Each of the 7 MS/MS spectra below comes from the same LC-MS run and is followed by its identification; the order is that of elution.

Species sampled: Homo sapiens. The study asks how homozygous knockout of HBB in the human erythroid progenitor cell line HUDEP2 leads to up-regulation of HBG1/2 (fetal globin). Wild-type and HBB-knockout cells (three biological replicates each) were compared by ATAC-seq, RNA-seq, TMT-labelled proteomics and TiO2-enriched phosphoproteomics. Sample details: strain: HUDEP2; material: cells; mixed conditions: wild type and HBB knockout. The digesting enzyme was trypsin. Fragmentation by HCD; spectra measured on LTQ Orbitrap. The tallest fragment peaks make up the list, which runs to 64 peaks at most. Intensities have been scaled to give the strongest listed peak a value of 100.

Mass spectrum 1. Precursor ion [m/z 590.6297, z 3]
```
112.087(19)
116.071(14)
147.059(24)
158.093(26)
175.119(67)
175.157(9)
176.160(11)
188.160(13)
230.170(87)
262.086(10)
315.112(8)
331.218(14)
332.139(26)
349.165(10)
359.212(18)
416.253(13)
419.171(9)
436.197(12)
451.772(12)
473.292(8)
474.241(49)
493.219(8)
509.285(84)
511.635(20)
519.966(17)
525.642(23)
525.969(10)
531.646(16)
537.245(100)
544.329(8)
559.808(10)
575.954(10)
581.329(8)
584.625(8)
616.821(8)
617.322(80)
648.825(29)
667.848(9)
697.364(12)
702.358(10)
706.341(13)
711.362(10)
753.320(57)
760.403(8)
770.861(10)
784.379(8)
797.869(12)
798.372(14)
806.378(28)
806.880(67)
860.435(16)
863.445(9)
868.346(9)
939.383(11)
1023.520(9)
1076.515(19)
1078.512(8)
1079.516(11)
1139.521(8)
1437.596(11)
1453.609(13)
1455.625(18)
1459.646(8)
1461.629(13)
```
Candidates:
1. [+229.1629]-EDK[+229.1629]ADTDTSC[+71.0371]R (probable, 90%)
Fragment annotation:
```
112.087(19) "immonium R-NH3"
116.071(14) "unassigned"
147.059(24) "unassigned"
158.093(26) "y1-NH3"
175.119(67) "y1"
175.157(9) "unassigned"
176.160(11) "unassigned"
188.160(13) "unassigned"
230.170(87) "intact tag"
262.086(10) "int SC[+71.0371]"
315.112(8) "unassigned"
331.218(14) "a1"
332.139(26) "y2-NH3"
349.165(10) "y2"
359.212(18) "b1"
416.253(13) "b3++"
419.171(9) "y3-NH3"
436.197(12) "y3"
451.772(12) "b4++"
473.292(8) "int DK[+229.1629]"
474.241(49) "b2"
493.219(8) "unassigned"
509.285(84) "b5++"
511.635(20) "unassigned"
519.966(17) "unassigned"
525.642(23) "unassigned"
525.969(10) "unassigned"
531.646(16) "unassigned"
537.245(100) "y4"
544.329(8) "int DK[+229.1629]A"
559.808(10) "b6++"
575.954(10) "unassigned"
581.329(8) "unassigned"
584.625(8) "precursor-H2O+++"
616.821(8) "unassigned"
617.322(80) "b7++"
648.825(29) "y9++"
667.848(9) "b8++"
697.364(12) "unassigned"
702.358(10) "b9-H2O++"
706.341(13) "y10++"
711.362(10) "b9++"
753.320(57) "y6"
760.403(8) "unassigned"
770.861(10) "unassigned"
784.379(8) "unassigned"
797.869(12) "unassigned"
798.372(14) "unassigned"
806.378(28) "unassigned"
806.880(67) "unassigned"
860.435(16) "unassigned"
863.445(9) "unassigned"
868.346(9) "y7"
939.383(11) "y8"
1023.520(9) "unassigned"
1076.515(19) "unassigned"
1078.512(8) "unassigned"
1079.516(11) "unassigned"
1139.521(8) "unassigned"
1437.596(11) "unassigned"
1453.609(13) "unassigned"
1455.625(18) "unassigned"
1459.646(8) "unassigned"
1461.629(13) "unassigned"
```

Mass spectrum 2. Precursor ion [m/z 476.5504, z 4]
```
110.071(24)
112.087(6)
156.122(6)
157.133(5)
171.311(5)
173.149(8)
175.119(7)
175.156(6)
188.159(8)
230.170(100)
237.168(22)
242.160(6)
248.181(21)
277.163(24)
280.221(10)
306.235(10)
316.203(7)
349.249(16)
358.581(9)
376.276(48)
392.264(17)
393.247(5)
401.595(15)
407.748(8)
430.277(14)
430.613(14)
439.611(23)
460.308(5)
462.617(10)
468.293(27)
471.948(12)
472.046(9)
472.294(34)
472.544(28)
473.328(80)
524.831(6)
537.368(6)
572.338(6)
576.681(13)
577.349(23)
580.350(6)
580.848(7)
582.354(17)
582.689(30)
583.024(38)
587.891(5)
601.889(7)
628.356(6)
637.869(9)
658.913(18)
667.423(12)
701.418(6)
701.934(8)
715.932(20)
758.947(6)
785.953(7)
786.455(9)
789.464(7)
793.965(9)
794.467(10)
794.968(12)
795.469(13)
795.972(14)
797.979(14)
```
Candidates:
1. (tmt)-K(tmt)K(tmt)EENNPK(tmt) (probable, 95%)
Chemical formula: C73[13C]16H151N17[15N]4O23; Calculated mass: 1902.1710 Da; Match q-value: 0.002; Residues whose order the peaks leave open: K1-E3
Fragment annotation:
```
110.071(24) "unassigned"
112.087(6) "unassigned"
156.122(6) "unassigned"
157.133(5) "unassigned"
171.311(5) "unassigned"
173.149(8) "unassigned"
175.119(7) "unassigned"
175.156(6) "unassigned"
188.159(8) "unassigned"
230.170(100) "intact tag"
237.168(22) "y2++"
242.160(6) "unassigned"
248.181(21) "unassigned"
277.163(24) "unassigned"
280.221(10) "unassigned"
306.235(10) "unassigned"
316.203(7) "unassigned"
349.249(16) "unassigned"
358.581(9) "b3+++"
376.276(48) "y1"
392.264(17) "unassigned"
393.247(5) "unassigned"
401.595(15) "b4+++"
407.748(8) "unassigned"
430.277(14) "unassigned"
430.613(14) "unassigned"
439.611(23) "b5+++"
460.308(5) "unassigned"
462.617(10) "unassigned"
468.293(27) "unassigned"
471.948(12) "unassigned"
472.046(9) "precursor-H2O++++"
472.294(34) "precursor-NH3++++"
472.544(28) "precursor-NH3++++ isotope"
473.328(80) "y2"
524.831(6) "unassigned"
537.368(6) "b3++"
572.338(6) "unassigned"
576.681(13) "unassigned"
577.349(23) "unassigned"
580.350(6) "unassigned"
580.848(7) "unassigned"
582.354(17) "unassigned"
582.689(30) "unassigned"
583.024(38) "unassigned"
587.891(5) "unassigned"
601.889(7) "b4++"
628.356(6) "unassigned"
637.869(9) "unassigned"
658.913(18) "b5++"
667.423(12) "unassigned"
701.418(6) "y4"
701.934(8) "unassigned"
715.932(20) "b6++"
758.947(6) "unassigned"
785.953(7) "unassigned"
786.455(9) "unassigned"
789.464(7) "unassigned"
793.965(9) "unassigned"
794.467(10) "unassigned"
794.968(12) "unassigned"
795.469(13) "unassigned"
795.972(14) "unassigned"
797.979(14) "unassigned"
```

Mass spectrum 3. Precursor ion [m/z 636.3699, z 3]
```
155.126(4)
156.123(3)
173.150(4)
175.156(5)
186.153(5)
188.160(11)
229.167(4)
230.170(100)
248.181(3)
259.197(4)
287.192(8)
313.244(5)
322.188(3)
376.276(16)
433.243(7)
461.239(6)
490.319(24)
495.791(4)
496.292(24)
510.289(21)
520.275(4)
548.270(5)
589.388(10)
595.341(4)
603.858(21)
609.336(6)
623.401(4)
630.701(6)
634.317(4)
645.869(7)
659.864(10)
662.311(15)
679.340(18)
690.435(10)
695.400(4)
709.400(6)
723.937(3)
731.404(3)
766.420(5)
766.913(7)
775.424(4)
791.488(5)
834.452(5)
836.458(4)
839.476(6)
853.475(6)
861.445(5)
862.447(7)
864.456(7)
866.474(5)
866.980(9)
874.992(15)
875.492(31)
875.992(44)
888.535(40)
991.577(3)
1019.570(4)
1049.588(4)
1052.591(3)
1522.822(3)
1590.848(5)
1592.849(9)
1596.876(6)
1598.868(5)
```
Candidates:
1. [+229.1629]-GC[+71.0371]SNK[+229.1629]PTTVNK[+229.1629] (probable, 90%)
Fragment annotation:
```
155.126(4) "unassigned"
156.123(3) "unassigned"
173.150(4) "unassigned"
175.156(5) "unassigned"
186.153(5) "unassigned"
188.160(11) "unassigned"
229.167(4) "unassigned"
230.170(100) "intact tag"
248.181(3) "unassigned"
259.197(4) "a1"
287.192(8) "b1"
313.244(5) "unassigned"
322.188(3) "unassigned"
376.276(16) "y1"
433.243(7) "a2"
461.239(6) "b2"
490.319(24) "y2"
495.791(4) "unassigned"
496.292(24) "unassigned"
510.289(21) "b5++"
520.275(4) "a3"
548.270(5) "b3"
589.388(10) "y3"
595.341(4) "unassigned"
603.858(21) "unassigned"
609.336(6) "b7++"
623.401(4) "y7++"
630.701(6) "precursor-NH3+++"
634.317(4) "a4"
645.869(7) "unassigned"
659.864(10) "b8++"
662.311(15) "b4"
679.340(18) "unassigned"
690.435(10) "y4"
695.400(4) "unassigned"
709.400(6) "b9++"
723.937(3) "y9++"
731.404(3) "unassigned"
766.420(5) "b10++"
766.913(7) "unassigned"
775.424(4) "unassigned"
791.488(5) "y5"
834.452(5) "unassigned"
836.458(4) "unassigned"
839.476(6) "unassigned"
853.475(6) "unassigned"
861.445(5) "unassigned"
862.447(7) "unassigned"
864.456(7) "unassigned"
866.474(5) "unassigned"
866.980(9) "unassigned"
874.992(15) "unassigned"
875.492(31) "unassigned"
875.992(44) "unassigned"
888.535(40) "y6"
991.577(3) "a5"
1019.570(4) "b5"
1049.588(4) "unassigned"
1052.591(3) "unassigned"
1522.822(3) "unassigned"
1590.848(5) "unassigned"
1592.849(9) "unassigned"
1596.876(6) "unassigned"
1598.868(5) "unassigned"
```

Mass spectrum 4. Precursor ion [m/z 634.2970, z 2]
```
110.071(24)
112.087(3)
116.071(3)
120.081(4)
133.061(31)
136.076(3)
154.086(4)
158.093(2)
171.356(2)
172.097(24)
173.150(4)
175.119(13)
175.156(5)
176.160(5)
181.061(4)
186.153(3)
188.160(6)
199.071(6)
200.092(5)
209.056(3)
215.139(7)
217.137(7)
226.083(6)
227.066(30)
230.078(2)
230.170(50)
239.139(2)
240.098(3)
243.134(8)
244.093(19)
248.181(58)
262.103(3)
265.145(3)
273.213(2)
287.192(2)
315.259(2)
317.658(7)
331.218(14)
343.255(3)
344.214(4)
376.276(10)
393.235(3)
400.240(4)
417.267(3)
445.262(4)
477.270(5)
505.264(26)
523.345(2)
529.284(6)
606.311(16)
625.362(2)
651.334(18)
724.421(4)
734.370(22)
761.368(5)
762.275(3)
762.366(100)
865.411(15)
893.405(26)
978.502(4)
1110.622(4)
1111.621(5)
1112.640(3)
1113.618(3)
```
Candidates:
1. [+229.1629]-TC[+71.0371]EQMLEN (probable, 90%)
Fragment annotation:
```
110.071(24) "unassigned"
112.087(3) "unassigned"
116.071(3) "unassigned"
120.081(4) "unassigned"
133.061(31) "y1"
136.076(3) "unassigned"
154.086(4) "unassigned"
158.093(2) "unassigned"
171.356(2) "unassigned"
172.097(24) "unassigned"
173.150(4) "unassigned"
175.119(13) "unassigned"
175.156(5) "unassigned"
176.160(5) "unassigned"
181.061(4) "unassigned"
186.153(3) "unassigned"
188.160(6) "unassigned"
199.071(6) "unassigned"
200.092(5) "unassigned"
209.056(3) "unassigned"
215.139(7) "unassigned"
217.137(7) "unassigned"
226.083(6) "unassigned"
227.066(30) "unassigned"
230.078(2) "unassigned"
230.170(50) "intact tag"
239.139(2) "unassigned"
240.098(3) "unassigned"
243.134(8) "unassigned"
244.093(19) "y2-H2O"
248.181(58) "unassigned"
262.103(3) "y2"
265.145(3) "unassigned"
273.213(2) "unassigned"
287.192(2) "unassigned"
315.259(2) "unassigned"
317.658(7) "unassigned"
331.218(14) "b1"
343.255(3) "unassigned"
344.214(4) "unassigned"
376.276(10) "unassigned"
393.235(3) "unassigned"
400.240(4) "unassigned"
417.267(3) "unassigned"
445.262(4) "unassigned"
477.270(5) "a2"
505.264(26) "b2"
523.345(2) "unassigned"
529.284(6) "unassigned"
606.311(16) "a3"
625.362(2) "unassigned"
651.334(18) "unassigned"
724.421(4) "unassigned"
734.370(22) "a4"
761.368(5) "unassigned"
762.275(3) "unassigned"
762.366(100) "b4"
865.411(15) "a5"
893.405(26) "b5"
978.502(4) "unassigned"
1110.622(4) "unassigned"
1111.621(5) "unassigned"
1112.640(3) "unassigned"
1113.618(3) "unassigned"
```

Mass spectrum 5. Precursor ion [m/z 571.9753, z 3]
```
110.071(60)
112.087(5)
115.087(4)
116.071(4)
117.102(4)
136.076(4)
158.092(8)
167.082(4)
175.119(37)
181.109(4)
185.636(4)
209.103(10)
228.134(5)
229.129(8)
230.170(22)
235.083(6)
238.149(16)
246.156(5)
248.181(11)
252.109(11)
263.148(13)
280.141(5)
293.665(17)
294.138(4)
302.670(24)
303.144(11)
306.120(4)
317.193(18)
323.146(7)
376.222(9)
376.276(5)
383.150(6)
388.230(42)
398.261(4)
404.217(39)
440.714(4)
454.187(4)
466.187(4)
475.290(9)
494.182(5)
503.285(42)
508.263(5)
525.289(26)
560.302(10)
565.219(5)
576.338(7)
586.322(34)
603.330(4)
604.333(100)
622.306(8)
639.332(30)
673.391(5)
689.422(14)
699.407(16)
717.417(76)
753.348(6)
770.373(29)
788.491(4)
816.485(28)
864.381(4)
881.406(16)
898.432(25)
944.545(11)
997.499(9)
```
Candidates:
1. [+229.1629]-C[+71.0371]VTLVQMNHAAAR (probable, 90%)
Fragment annotation:
```
110.071(60) "immonium H"
112.087(5) "immonium R-NH3"
115.087(4) "unassigned"
116.071(4) "unassigned"
117.102(4) "unassigned"
136.076(4) "unassigned"
158.092(8) "y1-NH3"
167.082(4) "unassigned"
175.119(37) "y1"
181.109(4) "int HA-CO"
185.636(4) "unassigned"
209.103(10) "int HA"
228.134(5) "int VQ"
229.129(8) "y2-NH3"
230.170(22) "intact tag"
235.083(6) "unassigned"
238.149(16) "unassigned"
246.156(5) "y2"
248.181(11) "unassigned"
252.109(11) "int NH"
263.148(13) "y5++"
280.141(5) "int HAA"
293.665(17) "unassigned"
294.138(4) "unassigned"
302.670(24) "unassigned"
303.144(11) "unassigned"
306.120(4) "unassigned"
317.193(18) "y3"
323.146(7) "int NHA"
376.222(9) "a1"
376.276(5) "unassigned"
383.150(6) "int MNH"
388.230(42) "y4"
398.261(4) "unassigned"
404.217(39) "b1"
440.714(4) "unassigned"
454.187(4) "int MNHA"
466.187(4) "unassigned"
475.290(9) "a2"
494.182(5) "unassigned"
503.285(42) "b2"
508.263(5) "y5-NH3"
525.289(26) "y5"
560.302(10) "unassigned"
565.219(5) "unassigned"
576.338(7) "a3"
586.322(34) "b3-H2O"
603.330(4) "unassigned"
604.333(100) "b3"
622.306(8) "y6-NH3"
639.332(30) "y6"
673.391(5) "unassigned"
689.422(14) "a4"
699.407(16) "b4-H2O"
717.417(76) "b4"
753.348(6) "y7-NH3"
770.373(29) "y7"
788.491(4) "a5"
816.485(28) "b5"
864.381(4) "unassigned"
881.406(16) "y8-NH3"
898.432(25) "y8"
944.545(11) "b6"
997.499(9) "y9"
```

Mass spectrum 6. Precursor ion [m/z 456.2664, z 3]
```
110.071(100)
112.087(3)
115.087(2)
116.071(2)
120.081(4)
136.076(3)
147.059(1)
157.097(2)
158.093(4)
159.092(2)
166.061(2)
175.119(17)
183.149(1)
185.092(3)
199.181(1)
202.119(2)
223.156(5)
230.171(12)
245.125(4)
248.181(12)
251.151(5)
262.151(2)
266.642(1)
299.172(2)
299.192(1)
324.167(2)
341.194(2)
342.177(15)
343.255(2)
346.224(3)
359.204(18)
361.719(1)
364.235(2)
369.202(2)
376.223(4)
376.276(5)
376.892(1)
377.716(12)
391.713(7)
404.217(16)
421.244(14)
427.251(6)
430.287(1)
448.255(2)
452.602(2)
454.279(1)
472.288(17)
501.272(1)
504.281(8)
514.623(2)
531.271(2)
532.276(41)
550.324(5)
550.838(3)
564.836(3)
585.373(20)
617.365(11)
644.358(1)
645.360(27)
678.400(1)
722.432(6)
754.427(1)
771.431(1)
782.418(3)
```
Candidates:
1. [+229.1629]-C[+71.0371]QLHLLPSR (probable, 90%)
Fragment annotation:
```
110.071(100) "immonium H"
112.087(3) "immonium R-NH3"
115.087(2) "unassigned"
116.071(2) "unassigned"
120.081(4) "unassigned"
136.076(3) "unassigned"
147.059(1) "unassigned"
157.097(2) "int PS-CO"
158.093(4) "y1-NH3"
159.092(2) "unassigned"
166.061(2) "unassigned"
175.119(17) "y1"
183.149(1) "unassigned"
185.092(3) "int PS"
199.181(1) "unassigned"
202.119(2) "unassigned"
223.156(5) "int LH-CO"
230.171(12) "intact tag"
245.125(4) "y2-NH3"
248.181(12) "unassigned"
251.151(5) "int LH"
262.151(2) "y2"
266.642(1) "unassigned"
299.172(2) "unassigned"
299.192(1) "unassigned"
324.167(2) "unassigned"
341.194(2) "y3-H2O"
342.177(15) "y3-NH3"
343.255(2) "unassigned"
346.224(3) "unassigned"
359.204(18) "y3"
361.719(1) "y6++"
364.235(2) "int LHL"
369.202(2) "unassigned"
376.223(4) "a1"
376.276(5) "unassigned"
376.892(1) "unassigned"
377.716(12) "unassigned"
391.713(7) "b4++"
404.217(16) "b1"
421.244(14) "unassigned"
427.251(6) "unassigned"
430.287(1) "unassigned"
448.255(2) "b5++"
452.602(2) "unassigned"
454.279(1) "y4-H2O"
472.288(17) "y4"
501.272(1) "unassigned"
504.281(8) "a2"
514.623(2) "unassigned"
531.271(2) "unassigned"
532.276(41) "b2"
550.324(5) "unassigned"
550.838(3) "unassigned"
564.836(3) "unassigned"
585.373(20) "y5"
617.365(11) "a3"
644.358(1) "unassigned"
645.360(27) "b3"
678.400(1) "unassigned"
722.432(6) "y6"
754.427(1) "a4"
771.431(1) "unassigned"
782.418(3) "b4"
```

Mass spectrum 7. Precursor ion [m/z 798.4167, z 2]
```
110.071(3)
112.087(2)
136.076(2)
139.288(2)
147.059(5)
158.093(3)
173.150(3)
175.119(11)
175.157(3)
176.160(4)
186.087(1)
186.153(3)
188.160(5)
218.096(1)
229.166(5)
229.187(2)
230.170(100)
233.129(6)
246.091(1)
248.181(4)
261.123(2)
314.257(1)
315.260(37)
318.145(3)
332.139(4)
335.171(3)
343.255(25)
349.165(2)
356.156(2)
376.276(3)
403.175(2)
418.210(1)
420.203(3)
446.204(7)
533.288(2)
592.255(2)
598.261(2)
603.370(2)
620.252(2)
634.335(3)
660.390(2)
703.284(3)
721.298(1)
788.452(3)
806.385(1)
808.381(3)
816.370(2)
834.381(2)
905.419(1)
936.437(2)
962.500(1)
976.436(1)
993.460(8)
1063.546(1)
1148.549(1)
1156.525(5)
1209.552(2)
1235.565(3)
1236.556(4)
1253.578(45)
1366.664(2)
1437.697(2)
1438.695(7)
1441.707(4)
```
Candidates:
1. [+229.1629]-IPYGQC[+71.0371]TIAC[+71.0371]R (probable, 90%)
Fragment annotation:
```
110.071(3) "unassigned"
112.087(2) "immonium R-NH3"
136.076(2) "immonium Y"
139.288(2) "unassigned"
147.059(5) "unassigned"
158.093(3) "y1-NH3"
173.150(3) "unassigned"
175.119(11) "y1"
175.157(3) "unassigned"
176.160(4) "unassigned"
186.087(1) "int GQ"
186.153(3) "unassigned"
188.160(5) "unassigned"
218.096(1) "int AC[+71.0371]-CO"
229.166(5) "unassigned"
229.187(2) "unassigned"
230.170(100) "intact tag"
233.129(6) "int PY-CO"
246.091(1) "int AC[+71.0371]"
248.181(4) "unassigned"
261.123(2) "int PY"
314.257(1) "unassigned"
315.260(37) "a1"
318.145(3) "int PYG"
332.139(4) "y2-NH3"
335.171(3) "unassigned"
343.255(25) "b1"
349.165(2) "y2"
356.156(2) "unassigned"
376.276(3) "unassigned"
403.175(2) "y3-NH3"
418.210(1) "unassigned"
420.203(3) "y3"
446.204(7) "int PYGQ"
533.288(2) "y4"
592.255(2) "unassigned"
598.261(2) "unassigned"
603.370(2) "b3"
620.252(2) "int PYGQC[+71.0371]"
634.335(3) "y5"
660.390(2) "b4"
703.284(3) "unassigned"
721.298(1) "int PYGQC[+71.0371]T"
788.452(3) "b5"
806.385(1) "unassigned"
808.381(3) "y6"
816.370(2) "unassigned"
834.381(2) "unassigned"
905.419(1) "unassigned"
936.437(2) "y7"
962.500(1) "b6"
976.436(1) "y8-NH3"
993.460(8) "y8"
1063.546(1) "b7"
1148.549(1) "unassigned"
1156.525(5) "y9"
1209.552(2) "unassigned"
1235.565(3) "y10-H2O"
1236.556(4) "y10-NH3"
1253.578(45) "y10"
1366.664(2) "unassigned"
1437.697(2) "unassigned"
1438.695(7) "unassigned"
1441.707(4) "unassigned"
```